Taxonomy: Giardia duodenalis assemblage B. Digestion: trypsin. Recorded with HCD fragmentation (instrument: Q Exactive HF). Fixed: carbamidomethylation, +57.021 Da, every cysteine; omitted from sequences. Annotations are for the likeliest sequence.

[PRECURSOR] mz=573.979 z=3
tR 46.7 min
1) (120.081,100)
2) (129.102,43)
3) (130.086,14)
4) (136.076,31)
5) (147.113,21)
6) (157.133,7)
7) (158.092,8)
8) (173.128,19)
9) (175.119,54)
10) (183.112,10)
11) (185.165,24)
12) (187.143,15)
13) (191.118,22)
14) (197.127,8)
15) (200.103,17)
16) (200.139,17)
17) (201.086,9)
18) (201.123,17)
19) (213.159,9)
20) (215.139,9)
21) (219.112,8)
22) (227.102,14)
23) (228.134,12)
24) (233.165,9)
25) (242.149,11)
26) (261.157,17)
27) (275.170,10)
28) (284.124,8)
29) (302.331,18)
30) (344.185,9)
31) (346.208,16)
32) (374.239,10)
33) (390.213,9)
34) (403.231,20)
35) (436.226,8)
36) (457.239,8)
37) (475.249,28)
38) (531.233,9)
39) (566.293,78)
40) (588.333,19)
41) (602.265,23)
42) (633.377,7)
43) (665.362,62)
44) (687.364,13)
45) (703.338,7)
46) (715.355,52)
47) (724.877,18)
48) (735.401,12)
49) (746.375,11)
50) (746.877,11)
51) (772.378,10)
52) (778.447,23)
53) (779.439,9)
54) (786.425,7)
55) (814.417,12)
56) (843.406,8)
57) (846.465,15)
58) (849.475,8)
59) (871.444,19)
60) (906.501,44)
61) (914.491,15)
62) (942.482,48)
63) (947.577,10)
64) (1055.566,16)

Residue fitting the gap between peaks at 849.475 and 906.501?
The residue matching the gap of 57.026 is glycine (G), residue mass 57.021.

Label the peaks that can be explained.
ion	m/z
y1	175.119
y3	403.231
y4	566.293
y5	665.362
y6	778.447
y7	849.475
y8	906.501
b4	531.233
b5	602.265
b6	715.355
b7	814.417
b8	871.444
b8++	436.226
b9	942.482
b10	1055.566
y1-NH3	158.092
y14-NH3++	786.425
a6	687.364
a9	914.491
int. LV-CO	185.165
int. EA	201.086
int. LV	213.159
int. VGA	228.134
int. GAL	242.149
Imm-Y	136.076

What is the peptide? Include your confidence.
MRNEALVGALVYLDR - secure

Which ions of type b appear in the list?
b4, b5, b6, b7, b8, b9 and b10.

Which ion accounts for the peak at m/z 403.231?
It is y3 at m/z 403.231: the last 3 residues (LDR), charge 1+.